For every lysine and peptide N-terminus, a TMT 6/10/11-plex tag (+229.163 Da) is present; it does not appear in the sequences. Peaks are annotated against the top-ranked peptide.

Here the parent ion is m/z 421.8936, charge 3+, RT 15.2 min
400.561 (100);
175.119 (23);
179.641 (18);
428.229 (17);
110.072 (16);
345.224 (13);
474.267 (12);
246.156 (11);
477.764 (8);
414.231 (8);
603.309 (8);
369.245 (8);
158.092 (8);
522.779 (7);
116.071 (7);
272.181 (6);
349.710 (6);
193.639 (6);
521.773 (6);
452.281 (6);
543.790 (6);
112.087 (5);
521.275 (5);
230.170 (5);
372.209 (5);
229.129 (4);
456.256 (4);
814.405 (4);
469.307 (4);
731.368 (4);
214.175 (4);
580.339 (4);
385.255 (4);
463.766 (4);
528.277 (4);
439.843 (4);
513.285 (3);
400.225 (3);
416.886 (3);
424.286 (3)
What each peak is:
  175.119 y1
  246.156 y2
  345.224 y3
  474.267 y4
  603.309 y5
  731.368 y6
  193.639 b1 2+
  158.092 y1-NH3
  229.129 y2-NH3
  456.256 y4-H2O
  814.405 y7-CH4SO
  469.307 b2-CH4SO
  400.561 parent-CH4SO 3+
  112.087 immonium R-NH3
  230.170 cleaved tag
Proposed peptides:
  RM[+15.9949]QEEVAR 0.99
PTMs: oxidation on M2
Elemental formula: C48[13C]4H91N16[15N]O17S
Mass error: -1.1 ppm
Bonds covered: 7 of 7
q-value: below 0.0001
Species: Equus caballus
Measured neutral mass: 1262.659 Da
Order not fixed by the main ion series: none

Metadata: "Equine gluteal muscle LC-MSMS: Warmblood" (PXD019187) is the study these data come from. The sample originates from Equus caballus. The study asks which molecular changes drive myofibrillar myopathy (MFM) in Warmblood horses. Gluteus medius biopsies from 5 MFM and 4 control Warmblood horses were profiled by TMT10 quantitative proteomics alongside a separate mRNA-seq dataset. Sample details: strain: Warmblood; material: gluteus medius muscle; mixed groups: myofibrillar myopathy and control horses in one TMT10 set; extract: RIPA buffer protein extract, tryptic peptides. The peptides come from proteins digested with trypsin. Spectra from Q Exactive HF.